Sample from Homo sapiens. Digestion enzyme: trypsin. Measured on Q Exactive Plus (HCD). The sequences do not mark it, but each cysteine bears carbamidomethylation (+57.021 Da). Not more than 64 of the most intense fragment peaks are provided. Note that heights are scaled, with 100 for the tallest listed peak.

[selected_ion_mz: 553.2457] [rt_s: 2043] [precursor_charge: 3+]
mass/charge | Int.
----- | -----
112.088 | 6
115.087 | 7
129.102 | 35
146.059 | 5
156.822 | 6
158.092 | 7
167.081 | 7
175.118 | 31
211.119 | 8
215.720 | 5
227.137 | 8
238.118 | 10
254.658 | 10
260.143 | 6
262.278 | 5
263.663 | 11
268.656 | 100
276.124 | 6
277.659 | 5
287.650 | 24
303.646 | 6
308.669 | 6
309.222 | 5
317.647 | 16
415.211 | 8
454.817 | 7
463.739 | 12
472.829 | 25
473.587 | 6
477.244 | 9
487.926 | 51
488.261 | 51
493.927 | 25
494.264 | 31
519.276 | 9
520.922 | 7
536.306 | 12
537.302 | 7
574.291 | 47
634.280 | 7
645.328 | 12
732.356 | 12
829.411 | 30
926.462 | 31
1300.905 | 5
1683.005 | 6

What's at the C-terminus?
Arginine (R).

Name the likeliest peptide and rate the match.
ARS[+79.9663]RT[+79.9663]PPSAPSQSR
Estimated confidence: confident, 99%
Next best: none found

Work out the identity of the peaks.
112.088 is R-NH3 immonium, 158.092 is y1-NH3, 175.118 is y1, 211.119 is b2-NH3, 227.137 is b4-H3PO4++, 276.124 is b4++, 287.650 is y5++, 317.647 is b5-H3PO4++, 415.211 is y8++, 463.739 is y9++, 477.244 is y4, 574.291 is y5, 634.280 is b5-H3PO4, 645.328 is y6, 732.356 is y7, 829.411 is y8, 926.462 is y9

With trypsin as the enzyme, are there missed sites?
2 found, after R2 and R4.

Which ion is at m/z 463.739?
m/z 463.739 is due to y9++, that is, the last 9 residues (PPSAPSQSR), charge 2+.

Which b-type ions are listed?
b4.